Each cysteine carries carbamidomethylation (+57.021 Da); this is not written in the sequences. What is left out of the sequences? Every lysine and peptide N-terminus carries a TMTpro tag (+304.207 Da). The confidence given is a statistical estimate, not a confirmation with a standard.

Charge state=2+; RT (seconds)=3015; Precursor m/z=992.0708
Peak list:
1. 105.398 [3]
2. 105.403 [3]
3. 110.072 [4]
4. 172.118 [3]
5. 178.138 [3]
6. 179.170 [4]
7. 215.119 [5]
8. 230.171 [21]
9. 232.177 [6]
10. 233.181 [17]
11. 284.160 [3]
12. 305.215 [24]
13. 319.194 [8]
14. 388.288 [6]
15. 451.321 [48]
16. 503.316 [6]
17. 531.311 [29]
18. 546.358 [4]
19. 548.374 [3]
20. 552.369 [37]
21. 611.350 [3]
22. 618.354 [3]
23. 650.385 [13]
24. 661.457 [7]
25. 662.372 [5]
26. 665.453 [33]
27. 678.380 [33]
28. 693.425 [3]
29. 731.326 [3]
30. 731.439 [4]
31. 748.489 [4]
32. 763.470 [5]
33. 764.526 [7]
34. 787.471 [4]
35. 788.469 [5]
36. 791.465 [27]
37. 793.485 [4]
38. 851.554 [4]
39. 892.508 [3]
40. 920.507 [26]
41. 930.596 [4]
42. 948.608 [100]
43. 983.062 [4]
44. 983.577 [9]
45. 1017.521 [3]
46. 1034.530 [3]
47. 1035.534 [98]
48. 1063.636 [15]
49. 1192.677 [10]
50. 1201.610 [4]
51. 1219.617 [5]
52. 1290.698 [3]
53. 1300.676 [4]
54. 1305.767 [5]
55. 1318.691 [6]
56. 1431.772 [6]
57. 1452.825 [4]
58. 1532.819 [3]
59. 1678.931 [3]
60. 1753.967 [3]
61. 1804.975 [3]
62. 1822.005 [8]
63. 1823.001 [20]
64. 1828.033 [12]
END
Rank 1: PEFLEDPSVLTK
Estimated confidence: 0.99
Modified residues: only the fixed ones
Error: +2.5 ppm
Share of listed intensity explained: 75%
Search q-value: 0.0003
Protein: Lamina-associated polypeptide 2, isoform alpha (TMPO, P42166)
Organism: Homo sapiens
Measured neutral mass: 1982.127 Da
Labelled peaks:
mz,ion
284.160,int PSV
305.215,intact tag
451.321,y1
503.316,a2
531.311,b2
552.369,y2
650.385,a3
665.453,y3
678.380,b3
763.470,a4
764.526,y4
791.465,b4
851.554,y5
892.508,a5
920.507,b5
930.596,y6-H2O
948.608,y6
983.062,parent-H2O++
1017.521,b6-H2O
1035.534,b6
1063.636,y7
1192.677,y8
1201.610,b8-H2O
1219.617,b8
1290.698,a9
1300.676,b9-H2O
1305.767,y9
1318.691,b9
1431.772,b10
1452.825,y10
1532.819,b11

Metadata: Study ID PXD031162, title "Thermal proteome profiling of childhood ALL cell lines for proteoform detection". Sample species: Homo sapiens. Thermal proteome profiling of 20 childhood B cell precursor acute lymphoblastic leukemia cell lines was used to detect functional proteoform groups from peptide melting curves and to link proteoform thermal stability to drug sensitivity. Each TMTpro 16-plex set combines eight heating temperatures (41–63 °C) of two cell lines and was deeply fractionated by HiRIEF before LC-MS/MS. Sample conditions: material: cells; health: childhood B cell precursor acute lymphoblastic leukemia; extract: soluble protein after heat treatment; fraction: 57. Proteins were cut into peptides with trypsin. The instrument in this experiment was Q Exactive HF; ions were fragmented by HCD.